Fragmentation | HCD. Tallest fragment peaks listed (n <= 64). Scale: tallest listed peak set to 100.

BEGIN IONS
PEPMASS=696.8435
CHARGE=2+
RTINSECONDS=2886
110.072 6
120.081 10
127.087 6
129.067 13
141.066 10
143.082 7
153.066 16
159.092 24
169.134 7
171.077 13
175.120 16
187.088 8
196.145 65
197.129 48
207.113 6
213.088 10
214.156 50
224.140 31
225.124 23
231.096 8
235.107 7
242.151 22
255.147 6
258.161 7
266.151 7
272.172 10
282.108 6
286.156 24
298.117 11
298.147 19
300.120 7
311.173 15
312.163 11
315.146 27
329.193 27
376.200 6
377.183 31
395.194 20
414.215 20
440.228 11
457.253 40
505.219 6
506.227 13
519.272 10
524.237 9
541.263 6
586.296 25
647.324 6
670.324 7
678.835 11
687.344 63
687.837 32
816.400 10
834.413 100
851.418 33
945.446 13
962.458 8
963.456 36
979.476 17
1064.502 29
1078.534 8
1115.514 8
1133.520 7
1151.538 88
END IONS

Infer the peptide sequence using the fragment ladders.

The precursor has m/z 696.8435 and charge 2+, which gives a neutral mass of 1391.672 Da.

y ions: C-terminus first, starting mass water plus a proton (19.018):
y1 175.120: +156.102 = R
y2 272.172: +97.052 = P
y3 329.193: +57.021 = G
y4 457.253: +128.060 = Q
y5 586.296: +129.043 = E
y6 687.344: +101.048 = T
y7 834.413: +147.069 = F
y8 963.456: +129.043 = E
y10 1151.538: +188.082 = a gap that may be S + T (this step gives no order)
Between the last y ion and the whole peptide (MH+): 241.14 = a gap that may be L/I + Q (this step gives no order)

b-ion series, N-terminus onward, starting at 1.007 (a proton):
b2 242.151: +241.144 = a gap that may be L/I + Q (this step gives no order)
b? 1064.502: +822.351 = a gap that this step does not resolve
Remaining mass between the last b ion and MH+ - H2O: 310.17 = a gap that this step does not resolve

From these steps alone: [241.144 Da][188.082 Da]EFTEQGPR.

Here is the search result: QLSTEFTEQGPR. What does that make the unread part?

- QL: calculated 241.143, observed 241.144
- ST: calculated 188.080, observed 188.082
The peptide's calculated mass is 1391.668 Da.

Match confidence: 0.99
Matched peaks:
175.120	y1
272.172	y2
329.193	y3
457.253	y4
586.296	y5
687.344	y6
834.413	y7
963.456	y8
1151.538	y10
242.151	b2
1064.502	b9
255.147	y2-NH3
440.228	y4-NH3
670.324	y6-NH3
816.400	y7-H2O
945.446	y8-H2O
524.237	y9-NH3++
1133.520	y10-H2O
224.140	b2-H2O
225.124	b2-NH3
311.173	b3-H2O
541.263	b5-H2O
214.156	a2
687.837	prec-H2O++
213.088	internal TE-H2O
231.096	internal TE
506.227	internal FTEQ
120.081	imm. F